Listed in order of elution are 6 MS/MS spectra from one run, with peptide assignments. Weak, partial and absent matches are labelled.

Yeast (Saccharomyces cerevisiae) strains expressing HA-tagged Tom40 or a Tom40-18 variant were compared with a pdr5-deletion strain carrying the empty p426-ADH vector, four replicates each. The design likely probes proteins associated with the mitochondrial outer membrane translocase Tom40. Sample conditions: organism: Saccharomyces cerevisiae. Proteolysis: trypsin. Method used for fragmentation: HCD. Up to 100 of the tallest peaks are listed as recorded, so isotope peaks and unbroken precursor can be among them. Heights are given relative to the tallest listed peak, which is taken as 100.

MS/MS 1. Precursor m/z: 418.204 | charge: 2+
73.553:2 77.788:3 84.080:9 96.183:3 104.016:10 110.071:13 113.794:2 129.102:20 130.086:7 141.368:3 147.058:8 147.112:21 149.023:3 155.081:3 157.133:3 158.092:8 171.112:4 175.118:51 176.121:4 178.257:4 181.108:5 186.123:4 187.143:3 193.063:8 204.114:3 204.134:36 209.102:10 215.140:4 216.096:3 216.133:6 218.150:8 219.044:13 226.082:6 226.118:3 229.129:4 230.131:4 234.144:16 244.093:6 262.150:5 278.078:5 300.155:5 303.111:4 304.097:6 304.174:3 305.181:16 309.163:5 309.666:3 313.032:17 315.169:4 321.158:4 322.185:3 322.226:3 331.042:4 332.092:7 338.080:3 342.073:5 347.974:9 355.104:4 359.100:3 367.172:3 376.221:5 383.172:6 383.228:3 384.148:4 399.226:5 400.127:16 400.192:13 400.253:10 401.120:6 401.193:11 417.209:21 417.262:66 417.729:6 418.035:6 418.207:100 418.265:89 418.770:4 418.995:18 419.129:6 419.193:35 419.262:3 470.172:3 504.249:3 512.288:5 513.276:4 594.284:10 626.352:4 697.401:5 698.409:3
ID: unassigned

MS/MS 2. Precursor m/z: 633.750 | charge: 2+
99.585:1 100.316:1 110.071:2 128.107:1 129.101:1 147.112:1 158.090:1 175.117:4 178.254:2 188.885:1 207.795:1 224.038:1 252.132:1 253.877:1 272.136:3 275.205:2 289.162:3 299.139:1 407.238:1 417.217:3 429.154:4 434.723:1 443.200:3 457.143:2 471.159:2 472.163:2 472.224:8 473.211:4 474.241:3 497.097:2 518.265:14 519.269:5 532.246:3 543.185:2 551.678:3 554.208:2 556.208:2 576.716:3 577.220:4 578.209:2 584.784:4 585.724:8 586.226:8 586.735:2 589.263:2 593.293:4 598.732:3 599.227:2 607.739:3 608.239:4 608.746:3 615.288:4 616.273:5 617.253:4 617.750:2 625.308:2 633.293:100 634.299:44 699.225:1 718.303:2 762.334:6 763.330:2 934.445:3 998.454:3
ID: no reliable match

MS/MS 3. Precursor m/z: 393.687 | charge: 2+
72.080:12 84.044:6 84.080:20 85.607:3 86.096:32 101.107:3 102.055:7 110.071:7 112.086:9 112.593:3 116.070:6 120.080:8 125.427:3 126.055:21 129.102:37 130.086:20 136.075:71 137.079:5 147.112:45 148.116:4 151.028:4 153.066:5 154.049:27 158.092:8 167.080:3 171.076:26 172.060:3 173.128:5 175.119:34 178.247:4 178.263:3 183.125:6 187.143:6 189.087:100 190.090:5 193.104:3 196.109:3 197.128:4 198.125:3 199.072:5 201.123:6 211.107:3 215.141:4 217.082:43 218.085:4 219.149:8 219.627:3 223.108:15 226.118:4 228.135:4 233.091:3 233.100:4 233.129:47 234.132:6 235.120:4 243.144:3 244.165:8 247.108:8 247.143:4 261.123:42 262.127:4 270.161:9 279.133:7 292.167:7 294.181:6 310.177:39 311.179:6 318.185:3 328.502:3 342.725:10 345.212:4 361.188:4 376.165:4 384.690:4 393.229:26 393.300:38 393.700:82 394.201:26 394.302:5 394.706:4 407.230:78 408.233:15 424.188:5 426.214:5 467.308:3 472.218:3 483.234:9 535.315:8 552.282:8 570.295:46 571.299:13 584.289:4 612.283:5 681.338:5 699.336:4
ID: not identified

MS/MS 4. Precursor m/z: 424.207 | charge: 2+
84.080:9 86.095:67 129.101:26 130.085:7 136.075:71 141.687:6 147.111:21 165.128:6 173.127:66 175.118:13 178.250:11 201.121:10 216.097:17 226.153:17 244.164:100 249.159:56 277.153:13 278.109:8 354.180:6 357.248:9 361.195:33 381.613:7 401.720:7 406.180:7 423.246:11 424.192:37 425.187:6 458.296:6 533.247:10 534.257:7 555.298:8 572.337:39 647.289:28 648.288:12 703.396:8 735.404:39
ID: SINGDWR (prob. 45%)
What each peak is: 86.095 -> imm L/I, 173.127 -> a2, 361.195 -> y2, 647.289 -> y5, 175.118 -> y1, 648.288 -> y5 iso1, 201.121 -> b2, 533.247 -> y4, 354.180 -> b4-H2O

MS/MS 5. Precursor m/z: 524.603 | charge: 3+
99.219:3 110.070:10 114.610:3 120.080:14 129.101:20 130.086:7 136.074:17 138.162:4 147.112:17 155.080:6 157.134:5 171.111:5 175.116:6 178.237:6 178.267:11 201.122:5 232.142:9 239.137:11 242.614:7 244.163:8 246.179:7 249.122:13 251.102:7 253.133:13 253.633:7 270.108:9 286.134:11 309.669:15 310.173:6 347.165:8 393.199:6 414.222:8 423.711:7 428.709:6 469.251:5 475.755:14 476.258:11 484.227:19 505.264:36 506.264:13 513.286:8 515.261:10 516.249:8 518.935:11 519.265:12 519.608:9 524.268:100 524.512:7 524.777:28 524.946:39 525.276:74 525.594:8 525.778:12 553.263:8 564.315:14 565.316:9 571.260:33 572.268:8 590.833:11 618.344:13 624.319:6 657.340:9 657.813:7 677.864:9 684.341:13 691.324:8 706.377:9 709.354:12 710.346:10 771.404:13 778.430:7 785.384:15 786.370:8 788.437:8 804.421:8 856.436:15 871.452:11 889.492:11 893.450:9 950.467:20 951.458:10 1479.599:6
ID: no peptide assigned

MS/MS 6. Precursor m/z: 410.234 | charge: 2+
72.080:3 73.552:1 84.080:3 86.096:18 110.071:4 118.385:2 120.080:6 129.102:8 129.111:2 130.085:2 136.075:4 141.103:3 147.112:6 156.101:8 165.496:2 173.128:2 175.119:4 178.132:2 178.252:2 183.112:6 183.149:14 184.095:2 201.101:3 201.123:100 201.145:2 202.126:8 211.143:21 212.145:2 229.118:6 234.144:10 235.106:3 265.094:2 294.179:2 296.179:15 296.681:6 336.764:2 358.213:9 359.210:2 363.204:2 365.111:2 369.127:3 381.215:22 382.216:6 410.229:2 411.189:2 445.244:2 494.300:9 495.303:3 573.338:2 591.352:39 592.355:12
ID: DIPLFSK (prob. 90%)
Mods: none; Calculated monoisotopic mass: 818.4538 Da; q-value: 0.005
What each peak is: 201.123 -> a2, 591.352 -> y5, 381.215 -> y3, 211.143 -> internal IP, 86.096 -> imm L/I, 296.179 -> y5²⁺, 183.149 -> internal IP-CO, 592.355 -> y5 iso1, 234.144 -> y2, 358.213 -> internal PLF, 494.300 -> y4, 202.126 -> a2 iso1, 129.102 -> y1-H2O, 120.080 -> imm F, 229.118 -> b2, 147.112 -> y1, 296.681 -> y5²⁺ iso1, 382.216 -> y3 iso1, 84.080 -> imm K-NH3, 495.303 -> y4 iso1, 235.106 -> internal FS, 130.085 -> y1-NH3, 445.244 -> internal PLFS, 363.204 -> y3-H2O, 573.338 -> y5-H2O, 212.145 -> internal IP iso1